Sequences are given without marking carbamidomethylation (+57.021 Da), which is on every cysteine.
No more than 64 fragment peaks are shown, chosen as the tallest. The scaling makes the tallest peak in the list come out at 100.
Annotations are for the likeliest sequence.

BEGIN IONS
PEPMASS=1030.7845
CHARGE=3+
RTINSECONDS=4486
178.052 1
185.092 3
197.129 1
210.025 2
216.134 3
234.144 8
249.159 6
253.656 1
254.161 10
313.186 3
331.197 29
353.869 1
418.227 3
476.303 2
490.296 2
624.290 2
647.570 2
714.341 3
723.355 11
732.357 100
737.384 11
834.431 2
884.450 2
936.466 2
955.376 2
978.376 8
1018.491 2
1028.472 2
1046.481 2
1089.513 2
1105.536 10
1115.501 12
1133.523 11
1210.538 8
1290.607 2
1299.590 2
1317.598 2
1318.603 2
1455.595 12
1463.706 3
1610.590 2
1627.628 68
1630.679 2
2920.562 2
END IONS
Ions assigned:
234.144 y2
331.197 y3
418.227 y4
1463.706 y12
732.357 y12^2+
1627.628 b13
216.134 y2-H2O
313.186 y3-H2O
723.355 y12-H2O^2+
1610.590 b13-NH3
249.159 a2
185.092 int. SP
254.161 int. PR
Candidate: YLEEDYCRNPDGDPRPWCFTTSPSK - fairly high
Modified residues: only the fixed ones
Molecular formula: C134H192N36O45S2
Calculated monoisotopic mass: 3089.3284 Da
Matched intensity: 68%
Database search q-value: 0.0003
Observed mass: 3089.332 Da
Order taken from the database: Y1-D13, P14-T21, S24-K25

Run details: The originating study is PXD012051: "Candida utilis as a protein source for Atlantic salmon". The sample material stems from Salmo salar. Atlantic salmon were fed a fishmeal control diet or diets with soybean meal and/or Candida utilis yeast to study distal intestine responses and plasma proteome changes. Plasma from four fish per diet (fishmeal, soybean meal, soybean meal plus 200 g/kg C. utilis, fishmeal plus 200 g/kg C. utilis) was sampled after 30 days of feeding and analysed by label-free proteomics. Conditions of this sample: material: blood plasma. Proteins were digested with trypsin. Instrument for these spectra: Q Exactive.